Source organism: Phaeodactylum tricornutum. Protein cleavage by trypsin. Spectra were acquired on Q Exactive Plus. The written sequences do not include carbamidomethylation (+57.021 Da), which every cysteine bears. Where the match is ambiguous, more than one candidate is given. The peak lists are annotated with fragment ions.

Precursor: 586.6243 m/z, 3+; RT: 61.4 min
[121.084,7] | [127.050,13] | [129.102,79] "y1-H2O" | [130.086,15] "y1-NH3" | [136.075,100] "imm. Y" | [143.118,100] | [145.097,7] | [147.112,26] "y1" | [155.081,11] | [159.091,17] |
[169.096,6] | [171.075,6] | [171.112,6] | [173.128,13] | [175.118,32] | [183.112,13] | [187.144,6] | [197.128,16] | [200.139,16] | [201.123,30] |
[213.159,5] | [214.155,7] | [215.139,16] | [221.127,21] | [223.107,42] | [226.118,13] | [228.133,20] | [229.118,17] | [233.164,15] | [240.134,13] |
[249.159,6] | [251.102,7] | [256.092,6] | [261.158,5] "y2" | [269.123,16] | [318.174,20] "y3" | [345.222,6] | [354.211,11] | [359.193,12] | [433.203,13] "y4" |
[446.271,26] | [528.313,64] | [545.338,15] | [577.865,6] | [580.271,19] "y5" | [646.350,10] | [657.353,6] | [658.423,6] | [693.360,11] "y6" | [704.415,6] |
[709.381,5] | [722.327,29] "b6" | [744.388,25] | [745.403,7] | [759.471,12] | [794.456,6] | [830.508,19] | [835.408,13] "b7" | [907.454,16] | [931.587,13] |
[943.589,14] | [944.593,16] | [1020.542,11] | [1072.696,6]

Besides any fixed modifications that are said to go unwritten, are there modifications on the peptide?
No modification to report.

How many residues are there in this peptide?
The peptide is 15 residues long.

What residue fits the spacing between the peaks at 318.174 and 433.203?
gap=115.029; residue=aspartate (D); residue mass=115.027

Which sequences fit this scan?
KSYDLDITEIFDGNK
P(correct): 0.99
Competing matches: none found

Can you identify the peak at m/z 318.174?
What appears at m/z 318.174 is y3, namely the last 3 residues (GNK), charge 1+.